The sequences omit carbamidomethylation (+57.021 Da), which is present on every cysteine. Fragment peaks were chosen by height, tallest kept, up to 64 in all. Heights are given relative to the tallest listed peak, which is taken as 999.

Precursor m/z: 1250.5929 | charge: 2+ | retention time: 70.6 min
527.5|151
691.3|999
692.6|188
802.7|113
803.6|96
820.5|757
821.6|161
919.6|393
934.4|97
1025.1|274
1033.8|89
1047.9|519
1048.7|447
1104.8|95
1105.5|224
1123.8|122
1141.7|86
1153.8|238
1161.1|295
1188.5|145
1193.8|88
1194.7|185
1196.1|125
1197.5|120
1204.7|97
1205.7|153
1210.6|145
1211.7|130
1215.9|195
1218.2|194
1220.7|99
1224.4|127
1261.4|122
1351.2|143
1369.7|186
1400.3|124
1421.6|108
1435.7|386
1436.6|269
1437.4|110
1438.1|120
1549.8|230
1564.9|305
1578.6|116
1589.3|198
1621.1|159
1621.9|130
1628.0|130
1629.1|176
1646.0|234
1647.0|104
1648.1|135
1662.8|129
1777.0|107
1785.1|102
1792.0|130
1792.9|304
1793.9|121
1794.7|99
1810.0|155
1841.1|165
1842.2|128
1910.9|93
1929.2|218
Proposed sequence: QFCHSGYANGFALKVEPSQFGR
ID confidence: 0.90
Other candidates: n/a
Modified residues: only the fixed ones
Chemical formula: C112H162N32O32S
Share of listed intensity explained: 45%
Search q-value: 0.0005
Species: Gallus gallus
Measured neutral mass: 2499.171 Da
Annotated peaks: 691.3 y6 | 820.5 y7 | 1047.9 y9 | 919.6 y8 | 1435.7 y13 | 1564.9 b14-17 | 1792.9 b16-17 | 1436.6 y13 13C | 1549.8 y14 | 1105.5 b10-17 | 1841.1 y17 | 821.6 y7 13C | 1621.1 y15 | 1810.0 b16 | 1792.0 b16-18 | 1662.8 b15-18 | 1842.2 y17 13C | 1793.9 b16-17 13C | 934.4 b8-17

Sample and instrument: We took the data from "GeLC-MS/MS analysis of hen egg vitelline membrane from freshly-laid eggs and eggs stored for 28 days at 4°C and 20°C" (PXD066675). Derived from Gallus gallus. Recorded for this sample: strain: Lohmann Tradition laying hens; material: egg vitelline membrane; time: 0 days (freshly laid); treatment: none (freshly laid). Digestion was done with trypsin. Tandem mass spectra were obtained on LTQ Orbitrap Velos. Fragment m/z values are accurate only to about 0.5.